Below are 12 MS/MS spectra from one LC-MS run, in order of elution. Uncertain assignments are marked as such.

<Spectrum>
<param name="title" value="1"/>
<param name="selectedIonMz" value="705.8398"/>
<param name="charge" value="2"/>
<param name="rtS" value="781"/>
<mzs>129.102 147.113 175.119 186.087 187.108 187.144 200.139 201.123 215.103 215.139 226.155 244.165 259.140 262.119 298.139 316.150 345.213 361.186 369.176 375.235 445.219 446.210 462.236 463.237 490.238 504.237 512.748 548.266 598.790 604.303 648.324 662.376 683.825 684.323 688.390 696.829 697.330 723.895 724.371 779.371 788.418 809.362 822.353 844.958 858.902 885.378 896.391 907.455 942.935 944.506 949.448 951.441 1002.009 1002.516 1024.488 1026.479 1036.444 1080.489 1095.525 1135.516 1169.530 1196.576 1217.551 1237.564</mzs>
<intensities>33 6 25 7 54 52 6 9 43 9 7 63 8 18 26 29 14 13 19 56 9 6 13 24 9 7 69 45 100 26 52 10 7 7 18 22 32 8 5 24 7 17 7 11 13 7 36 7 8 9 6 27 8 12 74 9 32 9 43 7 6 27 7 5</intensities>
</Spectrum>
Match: no peptide assigned

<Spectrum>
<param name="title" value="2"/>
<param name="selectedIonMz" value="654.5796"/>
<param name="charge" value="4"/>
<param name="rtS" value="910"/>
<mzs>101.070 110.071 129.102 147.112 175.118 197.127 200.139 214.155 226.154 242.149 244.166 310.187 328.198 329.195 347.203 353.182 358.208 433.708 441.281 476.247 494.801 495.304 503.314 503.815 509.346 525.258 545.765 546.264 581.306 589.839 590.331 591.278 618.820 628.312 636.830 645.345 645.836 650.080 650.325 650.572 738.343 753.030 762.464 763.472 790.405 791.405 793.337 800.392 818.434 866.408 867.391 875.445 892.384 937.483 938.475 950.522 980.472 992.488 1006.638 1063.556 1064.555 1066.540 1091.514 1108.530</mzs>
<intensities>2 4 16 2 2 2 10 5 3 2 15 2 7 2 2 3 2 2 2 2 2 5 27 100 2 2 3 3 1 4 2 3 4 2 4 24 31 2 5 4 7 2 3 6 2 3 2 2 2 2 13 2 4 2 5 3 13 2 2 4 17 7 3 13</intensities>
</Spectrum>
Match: REDLNHTGAHKLNHC[Propionamide]MGEGLLAK
Certainty: weak
Ions assigned:
147.112  y(1)
818.434  y(8)
992.488  y(9)
875.445  y(16)^2+
866.408  b(7)
433.708  b(7)^2+
129.102  y(1)-18
200.139  y(2)-18
650.080  precursor-18^4+
650.325  precursor-17^4+
110.071  Imm-H
650.572  precursor-17^4+ iso1

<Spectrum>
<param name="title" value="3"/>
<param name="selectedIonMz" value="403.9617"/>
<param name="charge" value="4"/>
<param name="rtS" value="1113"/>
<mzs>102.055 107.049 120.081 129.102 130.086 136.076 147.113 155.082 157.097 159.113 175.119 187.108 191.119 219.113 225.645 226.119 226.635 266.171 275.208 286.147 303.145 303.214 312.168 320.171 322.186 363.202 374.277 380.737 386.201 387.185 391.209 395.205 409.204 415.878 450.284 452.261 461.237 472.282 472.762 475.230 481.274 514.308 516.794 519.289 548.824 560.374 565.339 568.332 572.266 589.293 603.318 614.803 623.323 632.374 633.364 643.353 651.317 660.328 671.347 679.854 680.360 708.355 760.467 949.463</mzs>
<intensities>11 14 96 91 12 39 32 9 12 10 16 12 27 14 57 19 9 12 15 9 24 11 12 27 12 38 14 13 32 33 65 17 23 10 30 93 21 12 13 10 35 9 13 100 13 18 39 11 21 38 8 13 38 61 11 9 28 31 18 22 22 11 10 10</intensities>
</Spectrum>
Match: YRAPYT[Dehydrated]TNVDFRK
Certainty: weak
Lower-ranked matches: YRAPYTT[Dehydrated]NVDFRK - weak
Ions assigned (top candidate):
147.113  y(1)
303.214  y(2)
450.284  y(3)
225.645  y(3)^2+
320.171  b(2)
391.209  b(3)
475.230  b(8)^2+
129.102  y(1)-18
130.086  y(1)-17
303.145  b(2)-17
409.204  b(7)-18^2+
120.081  Imm-F
136.076  Imm-Y

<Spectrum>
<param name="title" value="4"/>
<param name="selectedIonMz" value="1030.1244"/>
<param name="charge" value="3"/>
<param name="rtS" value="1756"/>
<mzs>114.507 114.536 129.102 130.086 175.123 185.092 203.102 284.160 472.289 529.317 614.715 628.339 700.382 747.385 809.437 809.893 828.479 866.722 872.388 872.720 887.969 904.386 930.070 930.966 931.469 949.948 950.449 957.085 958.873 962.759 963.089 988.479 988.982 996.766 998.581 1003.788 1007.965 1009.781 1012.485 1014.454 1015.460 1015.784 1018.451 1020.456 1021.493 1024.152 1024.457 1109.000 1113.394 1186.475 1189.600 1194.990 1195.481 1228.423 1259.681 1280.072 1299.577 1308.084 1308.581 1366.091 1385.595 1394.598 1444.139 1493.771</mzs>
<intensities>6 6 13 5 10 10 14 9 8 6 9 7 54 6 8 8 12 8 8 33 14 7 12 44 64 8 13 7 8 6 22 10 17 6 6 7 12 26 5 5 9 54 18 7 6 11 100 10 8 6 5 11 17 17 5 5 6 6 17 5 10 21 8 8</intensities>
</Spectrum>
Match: TTVGDGGGEVSDDPFGGGGESSSGLKPMPSIR, carrying a calcium ion in place of two protons (+37.947 Da) at an undetermined site
Certainty: weak
Ions assigned:
472.289  y(4)
700.382  y(6)
828.479  y(7)
998.581  y(9)
1259.681  y(12)
930.966  y(19)^2+
988.479  y(20)^2+
1308.084  y(27)^2+
962.759  y(30)^3+
203.102  b(2)
1113.394  b(12)
1228.423  b(13)
1194.990  b(26)^2+
1299.577  y(27)-17^2+
1385.595  y(29)-17^2+
185.092  b(2)-18
284.160  b(3)-18
1186.475  b(26)-17^2+
1024.457  precursor-17^3+
931.469  y(19)^2+ iso1
988.982  y(20)^2+ iso1
1308.581  y(27)^2+ iso1

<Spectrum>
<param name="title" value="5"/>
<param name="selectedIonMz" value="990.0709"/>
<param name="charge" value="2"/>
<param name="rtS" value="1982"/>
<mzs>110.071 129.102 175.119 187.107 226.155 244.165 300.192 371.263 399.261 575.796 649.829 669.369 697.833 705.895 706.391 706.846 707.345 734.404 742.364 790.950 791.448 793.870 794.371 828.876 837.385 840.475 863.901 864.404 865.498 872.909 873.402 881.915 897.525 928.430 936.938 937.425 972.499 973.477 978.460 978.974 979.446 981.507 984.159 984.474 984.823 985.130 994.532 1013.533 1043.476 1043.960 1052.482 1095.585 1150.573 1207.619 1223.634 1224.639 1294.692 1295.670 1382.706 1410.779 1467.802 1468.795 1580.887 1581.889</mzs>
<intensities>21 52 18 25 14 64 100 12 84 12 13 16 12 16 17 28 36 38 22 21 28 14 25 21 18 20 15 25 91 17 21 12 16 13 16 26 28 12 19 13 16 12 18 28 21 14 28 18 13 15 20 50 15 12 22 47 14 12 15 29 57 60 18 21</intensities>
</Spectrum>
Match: SVIVIGPELKLNQC[Propionamide]GLPK
Certainty: very weak
Ions assigned:
244.165  y(2)
1410.779  y(12)
705.895  y(12)^2+
1467.802  y(13)
734.404  y(13)^2+
1580.887  y(14)
790.950  y(14)^2+
840.475  y(15)^2+
187.107  b(2)
300.192  b(3)
399.261  b(4)
129.102  y(1)-18
226.155  y(2)-18
371.263  a(4)
706.391  y(12)^2+ iso1
791.448  y(14)^2+ iso1
1468.795  y(13) iso1
1581.889  y(14) iso1

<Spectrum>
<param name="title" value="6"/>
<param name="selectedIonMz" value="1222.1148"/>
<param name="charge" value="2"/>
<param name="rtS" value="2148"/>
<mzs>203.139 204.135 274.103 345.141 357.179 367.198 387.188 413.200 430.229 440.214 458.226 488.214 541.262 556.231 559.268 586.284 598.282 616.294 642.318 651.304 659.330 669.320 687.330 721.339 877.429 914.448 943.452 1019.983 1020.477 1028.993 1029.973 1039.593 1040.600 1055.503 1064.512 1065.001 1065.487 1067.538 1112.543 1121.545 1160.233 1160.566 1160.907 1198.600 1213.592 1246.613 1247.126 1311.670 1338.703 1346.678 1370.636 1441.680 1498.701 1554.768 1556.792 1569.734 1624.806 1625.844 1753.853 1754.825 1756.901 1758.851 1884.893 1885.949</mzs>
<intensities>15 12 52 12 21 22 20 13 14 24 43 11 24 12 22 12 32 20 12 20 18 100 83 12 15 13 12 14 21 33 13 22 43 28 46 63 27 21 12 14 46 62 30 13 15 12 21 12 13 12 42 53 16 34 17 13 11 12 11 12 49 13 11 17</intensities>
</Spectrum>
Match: TGDLATGAPGEIRVNTAEMGDAIIA
Certainty: very strong
Ions assigned:
203.139  y(2)
1756.901  y(17)
274.103  b(3)
387.188  b(4)
458.226  b(5)
559.268  b(6)
616.294  b(7)
687.330  b(8)
1338.703  b(14)
1624.806  b(17)
1753.853  b(18)
877.429  b(18)^2+
1884.893  b(19)
1028.993  b(21)^2+
1064.512  b(22)^2+
440.214  b(5)-18
541.262  b(6)-18
598.282  b(7)-18
669.320  b(8)-18
1019.983  b(21)-18^2+
1020.477  b(21)-17^2+
1055.503  b(22)-18^2+
1112.543  b(23)-17^2+
430.229  a(5)
1213.592  precursor-17^2+
357.179  int(GDLA)

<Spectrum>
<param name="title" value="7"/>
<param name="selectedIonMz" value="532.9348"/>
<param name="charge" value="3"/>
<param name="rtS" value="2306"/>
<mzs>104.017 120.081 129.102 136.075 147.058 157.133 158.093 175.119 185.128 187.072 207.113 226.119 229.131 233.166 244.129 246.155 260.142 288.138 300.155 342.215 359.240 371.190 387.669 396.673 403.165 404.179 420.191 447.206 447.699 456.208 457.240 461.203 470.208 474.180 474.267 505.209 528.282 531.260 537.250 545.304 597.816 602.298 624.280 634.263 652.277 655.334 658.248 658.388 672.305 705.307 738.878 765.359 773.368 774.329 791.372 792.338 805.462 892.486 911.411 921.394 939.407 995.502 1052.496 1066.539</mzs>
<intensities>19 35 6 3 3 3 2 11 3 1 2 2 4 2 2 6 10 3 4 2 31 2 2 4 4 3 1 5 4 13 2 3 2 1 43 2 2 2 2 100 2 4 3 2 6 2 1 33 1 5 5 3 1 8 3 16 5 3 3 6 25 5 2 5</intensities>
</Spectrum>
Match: C[Propionamide]LDKACSFLADLAR
Certainty: moderate
Ions assigned:
175.119  y(1)
246.155  y(2)
359.240  y(3)
474.267  y(4)
545.304  y(5)
658.388  y(6)
805.462  y(7)
892.486  y(8)
995.502  y(9)
1066.539  y(10)
597.816  y(11)^2+
655.334  y(12)^2+
288.138  b(2)
403.165  b(3)
531.260  b(4)
602.298  b(5)
705.307  b(6)
792.338  b(7)
396.673  b(7)^2+
939.407  b(8)
470.208  b(8)^2+
1052.496  b(9)
158.093  y(1)-17
229.131  y(2)-17
342.215  y(3)-17
457.240  y(4)-17
528.282  y(5)-17
774.329  b(7)-18
387.669  b(7)-18^2+
921.394  b(8)-18
461.203  b(8)-18^2+
147.058  a(1)
260.142  a(2)
911.411  a(8)
157.133  int(LA-28)
185.128  int(LA)
187.072  int(AD)
244.129  int(DK)
300.155  int(LAD)
371.190  int(ADLA)
120.081  Imm-F

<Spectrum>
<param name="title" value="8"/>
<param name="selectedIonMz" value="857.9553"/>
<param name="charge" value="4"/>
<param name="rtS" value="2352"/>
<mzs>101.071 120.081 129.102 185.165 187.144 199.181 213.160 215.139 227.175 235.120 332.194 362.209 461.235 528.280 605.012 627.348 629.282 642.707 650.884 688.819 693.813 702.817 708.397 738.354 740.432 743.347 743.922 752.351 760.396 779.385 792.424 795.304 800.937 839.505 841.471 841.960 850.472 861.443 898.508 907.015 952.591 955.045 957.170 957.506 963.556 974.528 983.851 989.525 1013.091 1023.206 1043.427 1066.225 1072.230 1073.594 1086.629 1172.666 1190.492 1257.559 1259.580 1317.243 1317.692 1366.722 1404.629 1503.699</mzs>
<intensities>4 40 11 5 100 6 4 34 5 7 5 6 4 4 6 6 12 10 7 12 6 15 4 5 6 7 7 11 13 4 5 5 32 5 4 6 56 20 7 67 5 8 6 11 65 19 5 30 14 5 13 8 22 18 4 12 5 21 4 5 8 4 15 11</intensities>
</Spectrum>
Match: TIFTPHVDC[Propionamide]GDFVIIVNADKVVLTGNKENAK
Certainty: moderate
Ions assigned:
332.194  y(3)
461.235  y(4)
760.396  y(7)
861.443  y(8)
974.528  y(9)
1073.594  y(10)
1172.666  y(11)
650.884  y(12)^2+
708.397  y(13)^2+
743.922  y(14)^2+
800.937  y(15)^2+
850.472  y(16)^2+
907.015  y(17)^2+
605.012  y(17)^3+
963.556  y(18)^2+
642.707  y(18)^3+
1013.091  y(19)^2+
1086.629  y(20)^2+
1366.722  y(25)^2+
957.170  y(26)^3+
989.525  y(27)^3+
1023.206  y(28)^3+
1072.230  y(29)^3+
215.139  b(2)
362.209  b(3)
1257.559  b(11)
629.282  b(11)^2+
1404.629  b(12)
702.817  b(12)^2+
1503.699  b(13)
752.351  b(13)^2+
129.102  y(1)-18
957.506  y(9)-17
792.424  y(15)-17^2+
841.471  y(16)-18^2+
841.960  y(16)-17^2+
898.508  y(17)-17^2+
955.045  y(18)-17^2+
693.813  b(12)-18^2+
743.347  b(13)-18^2+
187.144  a(2)
185.165  int(VI-28)
199.181  int(II-28)
213.160  int(VI)
227.175  int(II)
235.120  int(PH)
120.081  Imm-F

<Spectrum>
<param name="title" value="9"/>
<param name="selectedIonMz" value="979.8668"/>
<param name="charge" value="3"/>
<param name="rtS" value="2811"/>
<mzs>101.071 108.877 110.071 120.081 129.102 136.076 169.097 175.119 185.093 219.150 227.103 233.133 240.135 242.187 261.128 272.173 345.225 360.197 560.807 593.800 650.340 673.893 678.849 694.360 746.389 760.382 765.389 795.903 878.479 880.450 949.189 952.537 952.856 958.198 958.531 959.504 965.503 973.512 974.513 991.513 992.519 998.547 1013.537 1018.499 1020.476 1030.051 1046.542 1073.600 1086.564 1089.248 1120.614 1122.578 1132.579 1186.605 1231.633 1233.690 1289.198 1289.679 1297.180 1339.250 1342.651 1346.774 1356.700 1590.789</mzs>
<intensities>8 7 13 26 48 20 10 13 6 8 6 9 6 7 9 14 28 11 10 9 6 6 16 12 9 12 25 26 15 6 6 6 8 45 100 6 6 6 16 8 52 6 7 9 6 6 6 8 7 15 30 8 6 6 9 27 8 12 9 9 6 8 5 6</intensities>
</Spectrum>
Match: M[Oxidation]LVNTTDRAPALGYAILKNLAYADGLR as its M+1 isotope
Certainty: very strong
Ions assigned:
175.119  y(1)
345.225  y(3)
694.360  y(6)
765.389  y(7)
878.479  y(8)
992.519  y(9)
1120.614  y(10)
560.807  y(10)^2+
1233.690  y(11)
1346.774  y(12)
673.893  y(12)^2+
1073.600  y(20)^2+
1289.198  y(24)^2+
261.128  b(2)
360.197  b(3)
1018.499  b(9)
1186.605  b(11)
593.800  b(11)^2+
650.340  b(12)^2+
1356.700  b(13)
678.849  b(13)^2+
760.382  b(14)^2+
1590.789  b(15)
795.903  b(15)^2+
1030.051  b(19)^2+
974.513  y(9)-18
233.133  a(2)
958.198  precursor-64^3+
973.512  precursor-18^3+
169.097  int(AP)
240.135  int(APA)
242.187  int(LK)
136.076  Imm-Y
958.531  precursor-64^3+ iso1

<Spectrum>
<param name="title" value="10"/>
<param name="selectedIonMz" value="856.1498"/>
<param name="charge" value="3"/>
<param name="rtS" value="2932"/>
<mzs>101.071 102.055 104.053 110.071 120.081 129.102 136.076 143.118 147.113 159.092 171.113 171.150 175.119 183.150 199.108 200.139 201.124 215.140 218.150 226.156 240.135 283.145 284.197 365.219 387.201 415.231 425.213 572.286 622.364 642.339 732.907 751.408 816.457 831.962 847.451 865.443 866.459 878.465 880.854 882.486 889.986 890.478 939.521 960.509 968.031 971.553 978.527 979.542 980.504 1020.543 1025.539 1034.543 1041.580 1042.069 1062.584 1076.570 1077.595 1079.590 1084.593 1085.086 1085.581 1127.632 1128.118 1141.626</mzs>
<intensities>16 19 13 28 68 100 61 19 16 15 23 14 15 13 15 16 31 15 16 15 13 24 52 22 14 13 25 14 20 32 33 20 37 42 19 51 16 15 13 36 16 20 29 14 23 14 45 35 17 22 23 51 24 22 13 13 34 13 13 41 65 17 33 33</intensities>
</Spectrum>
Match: LGILSFGVFPKETVVLNEGSIFAK as its M+1 isotope
Certainty: very strong
Ions assigned:
147.113  y(1)
218.150  y(2)
365.219  y(3)
622.364  y(6)
751.408  y(7)
865.443  y(8)
978.527  y(9)
1077.595  y(10)
816.457  y(15)^2+
889.986  y(16)^2+
939.521  y(17)^2+
968.031  y(18)^2+
1041.580  y(19)^2+
1085.086  y(20)^2+
1141.626  y(21)^2+
171.113  b(2)
284.197  b(3)
129.102  y(1)-18
200.139  y(2)-18
201.124  y(2)-17
960.509  y(9)-18
1076.570  y(20)-17^2+
143.118  a(2)
102.055  Imm-E
120.081  Imm-F
1085.581  y(20)^2+ iso1

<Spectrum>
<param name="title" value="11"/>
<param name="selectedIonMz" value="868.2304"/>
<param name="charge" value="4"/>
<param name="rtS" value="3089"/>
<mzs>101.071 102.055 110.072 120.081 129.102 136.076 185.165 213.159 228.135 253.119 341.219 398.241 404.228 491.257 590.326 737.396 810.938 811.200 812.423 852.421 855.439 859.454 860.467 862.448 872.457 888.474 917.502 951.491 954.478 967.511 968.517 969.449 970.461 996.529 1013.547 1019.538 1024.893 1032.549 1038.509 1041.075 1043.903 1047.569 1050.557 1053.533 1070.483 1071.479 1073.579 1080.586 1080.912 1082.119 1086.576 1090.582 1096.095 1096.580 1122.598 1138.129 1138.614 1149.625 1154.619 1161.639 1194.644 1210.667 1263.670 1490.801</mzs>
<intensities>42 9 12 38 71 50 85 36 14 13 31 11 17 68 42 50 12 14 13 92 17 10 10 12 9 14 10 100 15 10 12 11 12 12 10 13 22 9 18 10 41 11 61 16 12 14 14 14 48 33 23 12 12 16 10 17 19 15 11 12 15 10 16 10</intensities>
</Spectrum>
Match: LVQGPC[Propionamide]DAVKLLGNGTLTKNLNVVVDFVSASAR
Certainty: moderate
Ions assigned:
404.228  y(4)
491.257  y(5)
590.326  y(6)
737.396  y(7)
852.421  y(8)
951.491  y(9)
1050.557  y(10)
1149.625  y(11)
1263.670  y(12)
1490.801  y(14)
860.467  y(16)^2+
1138.129  y(22)^2+
1024.893  y(29)^3+
1043.903  y(30)^3+
1086.576  y(31)^3+
213.159  b(2)
341.219  b(3)
398.241  b(4)
954.478  b(9)
1047.569  b(20)^2+
1210.667  b(23)^2+
1032.549  y(10)-18
810.938  b(16)-17^2+
917.502  b(18)-18^2+
185.165  a(2)
228.135  int(VQ)
101.071  Imm-Q
120.081  Imm-F

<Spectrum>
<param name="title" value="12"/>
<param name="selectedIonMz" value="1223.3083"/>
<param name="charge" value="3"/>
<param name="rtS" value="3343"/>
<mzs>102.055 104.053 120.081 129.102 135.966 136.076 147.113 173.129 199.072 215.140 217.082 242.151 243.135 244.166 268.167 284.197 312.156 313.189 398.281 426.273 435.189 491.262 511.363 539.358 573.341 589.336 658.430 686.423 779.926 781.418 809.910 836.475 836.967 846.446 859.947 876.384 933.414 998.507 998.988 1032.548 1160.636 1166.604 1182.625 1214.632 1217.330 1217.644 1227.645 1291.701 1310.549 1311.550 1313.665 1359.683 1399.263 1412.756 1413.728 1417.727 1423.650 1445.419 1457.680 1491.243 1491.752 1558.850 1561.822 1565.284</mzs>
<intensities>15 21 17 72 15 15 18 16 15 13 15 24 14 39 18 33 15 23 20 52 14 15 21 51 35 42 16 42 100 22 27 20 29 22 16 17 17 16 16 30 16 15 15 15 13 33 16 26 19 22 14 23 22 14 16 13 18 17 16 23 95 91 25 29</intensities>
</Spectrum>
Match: LGIAALFPKEMGMMAGVYDIPGIMKSVQNLNMVK as its M+1 isotope
Certainty: strong
Ions assigned:
147.113  y(1)
491.262  y(4)
846.446  y(7)
1032.548  y(9)
1160.636  y(10)
1291.701  y(11)
1558.850  y(14)
779.926  y(14)^2+
836.475  y(15)^2+
1491.243  y(27)^2+
284.197  b(3)
426.273  b(5)
539.358  b(6)
686.423  b(7)
1561.822  b(15)
809.910  b(16)^2+
998.507  b(19)^2+
129.102  y(1)-18
511.363  a(6)
658.430  a(7)
242.151  int(GIA)
268.167  int(IPG)
313.189  int(GIAA)
435.189  int(GVYD)
102.055  Imm-E
104.053  Imm-M
120.081  Imm-F
136.076  Imm-Y
1491.752  y(27)^2+ iso1

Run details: The specimen is from Akkermansia muciniphila ATCC BAA-835. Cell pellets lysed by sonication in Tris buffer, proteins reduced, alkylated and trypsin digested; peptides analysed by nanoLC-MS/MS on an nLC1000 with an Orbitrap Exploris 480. The peptides result from digestion with trypsin. Peptides were fragmented with HCD and the spectra were recorded on Orbitrap Exploris 480.